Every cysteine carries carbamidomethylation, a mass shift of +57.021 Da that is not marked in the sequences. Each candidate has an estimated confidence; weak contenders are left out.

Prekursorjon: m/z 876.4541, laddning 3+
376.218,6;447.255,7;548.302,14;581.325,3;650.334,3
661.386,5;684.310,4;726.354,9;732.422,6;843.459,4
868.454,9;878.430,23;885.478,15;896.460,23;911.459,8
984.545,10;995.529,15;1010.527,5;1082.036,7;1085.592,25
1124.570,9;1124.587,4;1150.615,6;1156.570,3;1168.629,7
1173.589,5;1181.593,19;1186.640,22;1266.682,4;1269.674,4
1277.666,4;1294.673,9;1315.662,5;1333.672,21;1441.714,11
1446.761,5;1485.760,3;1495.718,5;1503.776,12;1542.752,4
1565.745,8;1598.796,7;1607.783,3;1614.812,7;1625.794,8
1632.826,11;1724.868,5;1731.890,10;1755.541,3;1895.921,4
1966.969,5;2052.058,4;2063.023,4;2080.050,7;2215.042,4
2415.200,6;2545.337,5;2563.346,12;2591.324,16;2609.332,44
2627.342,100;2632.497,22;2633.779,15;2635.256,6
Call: VIHDNFGIVEGLM[+15.9949]TTVH[+15.9949]AITATQK
Estimated confidence: fairly confident
Chemical formula: C115H187N31O37S; Precursor mass error: -0.8 ppm; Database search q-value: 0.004
Peaks accounted for: y3 (376.22), y4 (447.26), y5 (548.30), y6 (661.39), y7 (732.42), y8 (885.48), y9 (984.55), y10 (1085.59), y11 (1186.64), y12 (1333.67), y13 (1446.76), y14 (1503.78), y15 (1632.83), y16 (1731.89), y22 (2415.20), b6 (726.35), b8 (896.46), b9 (995.53), b10 (1124.57), b11 (1181.59), b12 (1294.67), b13 (1441.71), b14 (1542.75), b17 (1895.92), b18 (1966.97), b19 (2080.05), y8-NH3 (868.45), y11-H2O (1168.63), y12-CH4SO (1269.67), y12-H2O (1315.66), y14-H2O (1485.76), y15-H2O (1614.81), b15-H2O (1625.79), b16-H2O (1724.87), b19-NH3 (2063.02), a12 (1266.68), a19 (2052.06), p (2627.34)

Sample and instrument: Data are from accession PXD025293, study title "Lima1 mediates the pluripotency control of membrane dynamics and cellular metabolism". The specimen is from Mus musculus. Conditions of this sample: treatment: proximity-dependent biotinylation of Lima1 interactors; extract: anti-biotin antibody enrichment of biotinylated peptides. Digestion of the proteins employed trypsin. For these measurements the instrument was timsTOF Pro. Multiply charged fragments may be listed at their singly charged m/z, since the data were charge-deconvoluted.